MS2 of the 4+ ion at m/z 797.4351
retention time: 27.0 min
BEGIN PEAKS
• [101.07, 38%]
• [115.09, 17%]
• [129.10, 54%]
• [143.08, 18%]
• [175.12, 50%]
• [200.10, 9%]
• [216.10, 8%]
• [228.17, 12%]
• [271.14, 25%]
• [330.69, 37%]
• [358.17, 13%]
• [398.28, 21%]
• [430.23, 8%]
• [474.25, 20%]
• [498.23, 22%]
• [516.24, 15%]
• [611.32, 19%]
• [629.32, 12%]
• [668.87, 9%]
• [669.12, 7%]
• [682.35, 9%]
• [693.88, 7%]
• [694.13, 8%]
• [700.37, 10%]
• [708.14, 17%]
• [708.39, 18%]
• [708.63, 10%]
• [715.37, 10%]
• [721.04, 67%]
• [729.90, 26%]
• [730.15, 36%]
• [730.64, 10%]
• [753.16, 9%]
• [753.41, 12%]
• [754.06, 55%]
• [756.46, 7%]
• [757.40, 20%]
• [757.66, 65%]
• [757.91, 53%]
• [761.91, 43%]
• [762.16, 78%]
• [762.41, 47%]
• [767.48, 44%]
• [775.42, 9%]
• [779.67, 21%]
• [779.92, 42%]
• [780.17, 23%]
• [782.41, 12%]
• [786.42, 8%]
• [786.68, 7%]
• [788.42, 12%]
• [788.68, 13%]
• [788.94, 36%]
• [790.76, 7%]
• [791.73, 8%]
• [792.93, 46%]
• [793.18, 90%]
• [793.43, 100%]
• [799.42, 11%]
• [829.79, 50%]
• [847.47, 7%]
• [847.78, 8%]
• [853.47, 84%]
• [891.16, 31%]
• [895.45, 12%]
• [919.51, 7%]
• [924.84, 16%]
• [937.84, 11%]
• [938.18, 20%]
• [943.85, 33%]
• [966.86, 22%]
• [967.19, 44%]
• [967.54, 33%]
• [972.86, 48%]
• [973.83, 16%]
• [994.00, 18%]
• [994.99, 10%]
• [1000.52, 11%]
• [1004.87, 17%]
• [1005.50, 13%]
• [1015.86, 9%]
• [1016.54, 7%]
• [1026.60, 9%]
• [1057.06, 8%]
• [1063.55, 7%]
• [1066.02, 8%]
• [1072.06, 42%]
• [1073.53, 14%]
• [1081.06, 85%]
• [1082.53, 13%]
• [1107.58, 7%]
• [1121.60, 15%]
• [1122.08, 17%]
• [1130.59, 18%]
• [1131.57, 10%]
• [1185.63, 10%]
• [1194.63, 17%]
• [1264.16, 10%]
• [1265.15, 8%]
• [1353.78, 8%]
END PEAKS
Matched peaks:
- y1, 175.12
- y5^2, 330.69
- y8^2, 474.25
- y19^2, 1081.06
- y19^3, 721.04
- y20^2, 1130.59
- y20^3, 754.06
- y21^2, 1194.63
- y22^3, 829.79
- y23^3, 853.47
- y24^3, 891.16
- y25^3, 924.84
- y26^3, 943.85
- y27^3, 972.86
- y27^4, 729.90
- y28^4, 761.91
- y29^4, 779.67
- b2, 143.08
- b3, 271.14
- b4, 358.17
- b6, 516.24
- b7, 629.32
- b8, 700.37
- b9, 799.42
- b11, 1026.60
- b25^2, 1264.16
- b29^3, 1004.87
- y19-H2O^2, 1072.06
- y20-H2O^2, 1121.60
- y20-NH3^2, 1122.08
- y21-H2O^2, 1185.63
- b6-H2O, 498.23
- b7-H2O, 611.32
- b8-H2O, 682.35
- b9-NH3, 782.41
- b17-H2O^2, 788.94
- a2, 115.09
- parent-H2O^4, 792.93
- parent-NH3^4, 793.18
- internal AQ, 200.10
- internal QS, 216.10
- internal VK, 228.17
- internal AVKV, 398.28
- imm. Q, 101.07
- y27^4+i, 730.15
- y28^4+i, 762.16
- y28^4+2i, 762.41
- y29^4+i, 779.92
- y29^4+2i, 780.17
- parent-NH3^4+i, 793.43
Proposed peptide: AAQSGTIAVKVPASSLLMTRQETGETRLDR, probable
Modified residues: none | Monoisotopic mass: 3185.6827 Da | Mass error: +9.0 ppm | Intensity explained: 68% | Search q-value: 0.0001 | Species: Akkermansia muciniphila | Order not fixed by the main ion series: P12-E22, T23-E25, T26-D29

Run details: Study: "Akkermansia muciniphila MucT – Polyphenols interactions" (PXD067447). The sample derives from Akkermansia muciniphila ATCC BAA-835. Protein digestion was performed with trypsin. These are HCD spectra acquired on Orbitrap Exploris 480.